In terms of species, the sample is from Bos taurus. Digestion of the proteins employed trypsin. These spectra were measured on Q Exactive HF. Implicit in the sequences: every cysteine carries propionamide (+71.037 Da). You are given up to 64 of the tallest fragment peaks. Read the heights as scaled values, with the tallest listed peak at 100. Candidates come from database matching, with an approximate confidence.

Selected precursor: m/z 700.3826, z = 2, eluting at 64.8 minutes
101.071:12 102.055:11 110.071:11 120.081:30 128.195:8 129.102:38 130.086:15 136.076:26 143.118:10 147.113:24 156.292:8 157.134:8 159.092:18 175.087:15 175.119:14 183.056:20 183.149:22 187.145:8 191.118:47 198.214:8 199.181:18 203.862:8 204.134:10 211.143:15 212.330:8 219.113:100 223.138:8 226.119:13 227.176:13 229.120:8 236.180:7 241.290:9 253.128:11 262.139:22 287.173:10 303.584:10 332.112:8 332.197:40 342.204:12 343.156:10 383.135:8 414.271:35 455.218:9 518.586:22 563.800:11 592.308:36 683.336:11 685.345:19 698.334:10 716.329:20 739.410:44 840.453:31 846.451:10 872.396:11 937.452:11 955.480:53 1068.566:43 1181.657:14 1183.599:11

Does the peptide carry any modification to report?
Modified: yes (deamidation on N5).

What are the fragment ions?
147.113 y1, 204.134 y2, 414.271 y4, 739.410 y7, 840.453 y8, 955.480 y9, 1068.566 y10, 1181.657 y11, 219.113 b2, 332.197 b3, 129.102 y1-H2O, 130.086 y1-NH3, 191.118 a2, 183.149 internal-PL-CO, 199.181 internal-IL-CO, 211.143 internal-PL, 227.176 internal-IL, 229.120 internal-LN[Deamidated], 342.204 internal-ILN[Deamidated], 120.081 immonium F

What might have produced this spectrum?
AFILN[Deamidated]TPNNPLGK
Assignment confidence: 99%

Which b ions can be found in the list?
b2 and b3.

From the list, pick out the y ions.
y1, y2, y4, y7, y8, y9, y10 and y11.